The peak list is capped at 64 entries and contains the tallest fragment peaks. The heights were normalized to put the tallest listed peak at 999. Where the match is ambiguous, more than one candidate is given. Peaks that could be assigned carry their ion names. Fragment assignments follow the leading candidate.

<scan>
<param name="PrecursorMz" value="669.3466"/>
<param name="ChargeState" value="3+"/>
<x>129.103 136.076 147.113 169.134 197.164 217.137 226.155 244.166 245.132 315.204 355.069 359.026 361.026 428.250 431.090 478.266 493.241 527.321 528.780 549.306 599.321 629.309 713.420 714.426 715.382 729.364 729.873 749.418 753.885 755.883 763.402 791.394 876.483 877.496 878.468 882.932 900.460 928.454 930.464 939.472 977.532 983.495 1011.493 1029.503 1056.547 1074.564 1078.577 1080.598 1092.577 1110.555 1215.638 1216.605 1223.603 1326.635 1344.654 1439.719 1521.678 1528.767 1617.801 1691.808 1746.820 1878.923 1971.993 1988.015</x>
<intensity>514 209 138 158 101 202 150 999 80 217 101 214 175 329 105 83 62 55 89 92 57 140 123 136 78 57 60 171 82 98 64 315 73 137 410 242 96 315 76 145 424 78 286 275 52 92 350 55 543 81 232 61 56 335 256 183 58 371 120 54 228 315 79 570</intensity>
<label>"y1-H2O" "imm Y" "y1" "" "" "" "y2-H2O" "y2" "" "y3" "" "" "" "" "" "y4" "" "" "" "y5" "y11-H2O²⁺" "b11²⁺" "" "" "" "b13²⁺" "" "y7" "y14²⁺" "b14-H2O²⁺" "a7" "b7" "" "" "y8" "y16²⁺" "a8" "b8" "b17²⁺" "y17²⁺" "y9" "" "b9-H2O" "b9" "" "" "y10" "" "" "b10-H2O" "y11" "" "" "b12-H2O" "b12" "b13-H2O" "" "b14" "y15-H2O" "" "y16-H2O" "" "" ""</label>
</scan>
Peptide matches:
* KLEEAGYHTVESIAYAPK, 0.99
Molecular formula: C91H140N22O29; Calculated mass: 2005.0157 Da; Error: +1.2 ppm; Intensity explained: 65%; Bond coverage: 14 of 17; Protein: DNA repair protein RAD51 homolog (LOC113498482, A0A7E5W0Z3); Precursor neutral mass: 2005.018 Da

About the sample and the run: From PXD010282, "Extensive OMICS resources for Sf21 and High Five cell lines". Species in the dataset: Spodoptera frugiperda and Trichoplusia ni. Sample details: strain: High Five; material: cells; extract: tryptic peptides, high pH reversed-phase prefractionated; method: MaxQuant Andromeda peak list, HCD FTMS. The digest was prepared with trypsin. Where isotope peaks gave a fragment's charge, it was converted to its singly charged m/z.